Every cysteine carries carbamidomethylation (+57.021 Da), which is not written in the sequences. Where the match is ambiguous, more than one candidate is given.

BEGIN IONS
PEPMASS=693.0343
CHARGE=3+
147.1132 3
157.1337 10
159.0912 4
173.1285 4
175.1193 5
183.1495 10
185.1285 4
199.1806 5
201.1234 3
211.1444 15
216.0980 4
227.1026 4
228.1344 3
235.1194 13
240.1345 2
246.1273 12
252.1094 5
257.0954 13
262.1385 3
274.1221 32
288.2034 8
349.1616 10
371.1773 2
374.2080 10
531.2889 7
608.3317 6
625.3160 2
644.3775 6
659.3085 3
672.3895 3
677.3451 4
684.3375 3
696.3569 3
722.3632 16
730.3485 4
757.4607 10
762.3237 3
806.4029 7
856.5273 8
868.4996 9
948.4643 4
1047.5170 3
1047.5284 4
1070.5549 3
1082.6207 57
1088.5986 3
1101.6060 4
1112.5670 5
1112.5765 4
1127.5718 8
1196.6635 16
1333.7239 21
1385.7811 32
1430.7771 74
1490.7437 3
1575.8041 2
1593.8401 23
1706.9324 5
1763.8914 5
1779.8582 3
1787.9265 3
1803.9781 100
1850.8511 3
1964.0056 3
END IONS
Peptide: LCPLYPHNPEVLLNELR [very strong, 99%]
Modifications: only the fixed ones; Chemical formula: C94H149N25O26S; Monoisotopic mass: 2076.0826 Da; Matched intensity: 71%; Measured neutral mass: 2076.081 Da; Order not shown by the fragments: P9-E10, N14-E15
Marked peaks:
y1 +R 175.1193
y2 +L 288.2034
y4 +NE 531.2889
y5 +L 644.3775
y6 +L 757.4607
y7 +V 856.5273
y9 +PE 1082.6207
y10 +N 1196.6635
y11 +H 1333.7239
y12 +P 1430.7771
y13 +Y 1593.8401
y14 +L 1706.9324
y15 +P 1803.9781
y16 +C 1964.0056
b2 +LC 274.1221
b3 +P 371.1773
a2 246.1273
internal-PL-CO 183.1495
internal-PL 211.1444
internal-PE 227.1026
internal-LN 228.1344
internal-PH 235.1194
internal-HN 252.1094
internal-PHN 349.1616
internal-PLY 374.2080
internal-PLYPHN 722.3632

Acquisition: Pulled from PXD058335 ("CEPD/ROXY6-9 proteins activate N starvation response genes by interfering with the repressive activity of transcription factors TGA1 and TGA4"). Taxonomy: Arabidopsis thaliana. The sample: strain: Col-0; material: root; treatment: biotin 150 µM, 1 h; extract: streptavidin pull-down of biotinylated proteins. Proteolytic enzyme: trypsin. Spectra from Q Exactive HF. Fragment peaks have been charge-reduced to 1+ wherever their charge could be determined.